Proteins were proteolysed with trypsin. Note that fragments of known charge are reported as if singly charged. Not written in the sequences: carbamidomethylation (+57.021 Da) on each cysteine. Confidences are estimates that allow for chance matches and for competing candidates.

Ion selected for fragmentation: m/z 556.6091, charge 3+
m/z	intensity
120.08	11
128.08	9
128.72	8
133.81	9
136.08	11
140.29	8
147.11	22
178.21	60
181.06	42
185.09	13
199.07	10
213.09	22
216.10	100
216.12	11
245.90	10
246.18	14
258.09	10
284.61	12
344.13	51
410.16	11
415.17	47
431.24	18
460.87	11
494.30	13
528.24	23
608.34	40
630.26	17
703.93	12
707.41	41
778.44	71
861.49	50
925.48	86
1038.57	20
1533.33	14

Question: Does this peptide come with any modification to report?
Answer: Yes, it carries oxidation on M8.

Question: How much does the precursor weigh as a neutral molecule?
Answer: It comes to 1666.805 Da, via (m/z − 1.00728) × 3.

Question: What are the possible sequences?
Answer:
  SQPDMAIM[+15.9949]AVNTFVK (prob. 99%)

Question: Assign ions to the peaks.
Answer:
216.10: b2
925.48: y8
778.44: y7
344.13: int. PDM
861.49: y8-CH4SO
415.17: int. PDMA
707.41: y6
608.34: y5
147.11: y1
213.09: int. PD
1038.57: y9
630.26: b6
246.18: y2
185.09: int. PD-CO
494.30: y4
410.16: b4-H2O
120.08: immonium F
199.07: b2-NH3

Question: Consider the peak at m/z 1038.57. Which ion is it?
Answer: The ion y9 gives the peak at m/z 1038.57; it corresponds to the last 9 residues (IMAVNTFVK), charge 1+.

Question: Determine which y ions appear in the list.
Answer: y1, y2, y4, y5, y6, y7, y8 and y9.